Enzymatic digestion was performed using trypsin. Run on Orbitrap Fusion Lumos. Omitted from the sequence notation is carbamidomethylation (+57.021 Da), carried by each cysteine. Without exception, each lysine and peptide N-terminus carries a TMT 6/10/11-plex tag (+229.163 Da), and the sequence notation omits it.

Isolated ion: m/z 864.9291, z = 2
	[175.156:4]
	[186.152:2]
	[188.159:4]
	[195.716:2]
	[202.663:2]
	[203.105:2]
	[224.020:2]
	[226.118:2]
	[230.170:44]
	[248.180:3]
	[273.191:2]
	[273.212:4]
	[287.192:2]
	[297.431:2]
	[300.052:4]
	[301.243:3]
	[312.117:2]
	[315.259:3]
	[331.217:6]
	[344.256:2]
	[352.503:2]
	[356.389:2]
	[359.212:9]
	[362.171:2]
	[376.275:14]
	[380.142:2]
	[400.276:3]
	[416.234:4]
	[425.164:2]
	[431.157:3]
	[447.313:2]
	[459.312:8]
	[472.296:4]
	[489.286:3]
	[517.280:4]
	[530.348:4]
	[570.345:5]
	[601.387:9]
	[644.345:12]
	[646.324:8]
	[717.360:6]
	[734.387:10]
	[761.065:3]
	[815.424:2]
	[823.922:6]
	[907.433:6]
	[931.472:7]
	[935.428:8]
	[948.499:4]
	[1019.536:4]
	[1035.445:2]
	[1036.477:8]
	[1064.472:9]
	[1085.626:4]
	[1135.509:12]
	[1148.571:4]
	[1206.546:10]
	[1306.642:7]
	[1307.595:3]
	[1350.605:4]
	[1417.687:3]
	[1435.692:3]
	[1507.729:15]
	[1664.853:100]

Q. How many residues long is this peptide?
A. Number of residues: 11.

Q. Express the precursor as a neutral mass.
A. Multiplying (m/z − 1.00728) by 2 gives a neutral mass of 1727.844 Da.

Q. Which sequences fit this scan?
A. EGTEAW(diox)EAAM(ox)K [good, 90%]

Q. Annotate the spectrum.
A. 376.275 = y1+, 359.212 = b1+, 416.234 = b2+, 517.280 = b3+, 646.324 = b4+, 717.360 = b5+, 935.428 = b6+, 1064.472 = b7+, 1135.509 = b8+, 1206.546 = b9+, 459.312 = y2-CH4SO+, 530.348 = y3-CH4SO+, 601.387 = y4-CH4SO+, 948.499 = y6-CH4SO+, 1019.536 = y7-CH4SO+, 1148.571 = y8-CH4SO+, 1306.642 = y10-CH4SO+, 331.217 = a1+, 489.286 = a3+, 907.433 = a6+, 1036.477 = a7+, 230.170 = cleaved tag

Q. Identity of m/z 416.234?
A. m/z 416.234 corresponds to b2+, i.e. the first 2 residues (EG), charge 1+.

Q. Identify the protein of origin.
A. Cytoplasmic dynein 1 heavy chain 1 (Dync1h1, Q9JHU4), residues 539 to 549.

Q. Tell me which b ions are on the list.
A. b1, b2, b3, b4, b5, b6, b7, b8 and b9.